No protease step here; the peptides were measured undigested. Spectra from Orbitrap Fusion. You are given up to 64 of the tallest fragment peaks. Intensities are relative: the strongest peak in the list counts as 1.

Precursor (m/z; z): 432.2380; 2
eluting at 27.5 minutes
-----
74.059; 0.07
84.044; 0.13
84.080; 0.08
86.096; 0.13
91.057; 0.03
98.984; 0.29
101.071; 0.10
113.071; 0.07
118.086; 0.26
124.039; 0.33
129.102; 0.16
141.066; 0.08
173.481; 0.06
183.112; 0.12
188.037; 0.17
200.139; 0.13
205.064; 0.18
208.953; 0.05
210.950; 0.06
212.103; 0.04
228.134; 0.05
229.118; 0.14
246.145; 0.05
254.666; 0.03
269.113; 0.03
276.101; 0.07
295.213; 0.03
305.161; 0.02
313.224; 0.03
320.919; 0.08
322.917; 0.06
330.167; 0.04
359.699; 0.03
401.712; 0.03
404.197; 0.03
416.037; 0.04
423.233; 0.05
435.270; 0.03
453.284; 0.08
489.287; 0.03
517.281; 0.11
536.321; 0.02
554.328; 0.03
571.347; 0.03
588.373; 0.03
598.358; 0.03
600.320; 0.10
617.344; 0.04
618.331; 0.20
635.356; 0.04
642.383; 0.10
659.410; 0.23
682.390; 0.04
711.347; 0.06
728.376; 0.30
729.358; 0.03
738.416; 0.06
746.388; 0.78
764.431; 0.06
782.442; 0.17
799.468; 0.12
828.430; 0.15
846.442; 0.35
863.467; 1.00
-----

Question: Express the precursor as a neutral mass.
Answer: From (m/z − 1.00728) × 2 we get 862.461 Da.

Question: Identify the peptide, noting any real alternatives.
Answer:
* GM[Oxidation]AKITQV: 99%

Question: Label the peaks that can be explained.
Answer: imm. T 74.059; imm. Q-NH3 84.044; imm. K-NH3 84.080; imm. L/I 86.096; imm. Q 101.071; y1 118.086; b2-CH4SO 141.066; b2 205.064; b3-CH4SO 212.103; y2-H2O 228.134; y2-NH3 229.118; y2 246.145; b3 276.101; int. AKI 313.224; y3-NH3 330.167; b4 404.197; precursor-H2O++ 423.233; b5-CH4SO 453.284; a5 489.287; b5 517.281; b6-CH4SO 554.328; y5-NH3 571.347; y5 588.373; b6-H2O 600.320; b6 618.331; y6-NH3 642.383; y6 659.410; b7-CH4SO 682.390; b7-H2O 728.376; b7-NH3 729.358; b7 746.388; precursor 863.467

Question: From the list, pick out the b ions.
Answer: b2, b3, b4, b5, b6 and b7.

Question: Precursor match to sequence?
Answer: The calculated m/z equals 432.2364; accordingly, the error equals +3.7 ppm.

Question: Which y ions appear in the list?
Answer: y1, y2, y5 and y6.

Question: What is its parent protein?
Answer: Cytoplasmic dynein 1 intermediate chain 2 (DYNC1I2, Q13409), residues 139 to 146.